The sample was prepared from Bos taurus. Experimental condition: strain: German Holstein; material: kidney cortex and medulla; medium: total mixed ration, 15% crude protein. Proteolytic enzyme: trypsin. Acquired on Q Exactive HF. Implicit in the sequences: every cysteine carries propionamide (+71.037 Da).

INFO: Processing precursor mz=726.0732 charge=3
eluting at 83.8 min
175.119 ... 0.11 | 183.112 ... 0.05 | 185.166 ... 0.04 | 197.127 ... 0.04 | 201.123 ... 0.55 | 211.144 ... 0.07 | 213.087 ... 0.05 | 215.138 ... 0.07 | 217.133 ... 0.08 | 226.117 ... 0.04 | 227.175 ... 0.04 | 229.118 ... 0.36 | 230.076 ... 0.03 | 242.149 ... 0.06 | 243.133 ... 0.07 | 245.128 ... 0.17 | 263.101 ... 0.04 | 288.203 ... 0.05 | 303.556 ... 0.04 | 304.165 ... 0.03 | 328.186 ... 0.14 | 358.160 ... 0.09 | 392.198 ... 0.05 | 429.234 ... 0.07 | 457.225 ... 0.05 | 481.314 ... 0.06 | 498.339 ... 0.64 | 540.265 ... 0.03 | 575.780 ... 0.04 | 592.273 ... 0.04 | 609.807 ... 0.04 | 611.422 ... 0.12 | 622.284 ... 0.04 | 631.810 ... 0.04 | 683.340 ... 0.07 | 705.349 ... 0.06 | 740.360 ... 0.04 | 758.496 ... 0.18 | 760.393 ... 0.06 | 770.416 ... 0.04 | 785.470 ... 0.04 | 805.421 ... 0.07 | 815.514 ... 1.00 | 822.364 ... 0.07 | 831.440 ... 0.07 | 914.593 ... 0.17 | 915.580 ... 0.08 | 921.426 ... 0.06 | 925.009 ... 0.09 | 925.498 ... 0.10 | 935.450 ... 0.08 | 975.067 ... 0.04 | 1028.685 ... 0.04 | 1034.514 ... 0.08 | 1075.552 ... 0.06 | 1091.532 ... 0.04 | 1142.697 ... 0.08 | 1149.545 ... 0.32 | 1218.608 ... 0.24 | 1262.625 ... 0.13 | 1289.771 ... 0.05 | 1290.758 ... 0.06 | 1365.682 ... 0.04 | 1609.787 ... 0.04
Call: DIVTESNKFDLVGFIPLLR
Assignment confidence: 99%
Alternatives: nothing close
PTMs: none | Calculated mass: 2175.1940 Da | Precursor error: +1.8 ppm | Share of listed intensity explained: 62% | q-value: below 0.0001 | Protein: Protein VAC14 homolog (VAC14, A2VE70) | Neutral mass: 2175.198 Da | Order not shown by the fragments: D1-I2, E5-K8, P16-L17
Ion assignments:
175.12	y1+
201.12	a2+
211.14	internal-IP
227.18	internal-LL
229.12	b2+
263.10	internal-FD
288.20	y2+
304.17	internal-VGF
328.19	b3+
429.23	b4+
481.31	y4-NH3+
498.34	y4+
540.27	b5-H2O+
611.42	y5+
631.81	b11++
758.50	y6+
815.51	y7+
925.01	y16++
1034.51	b9+
1142.70	y10+
1149.55	b10+
1262.63	b11+
1289.77	y11+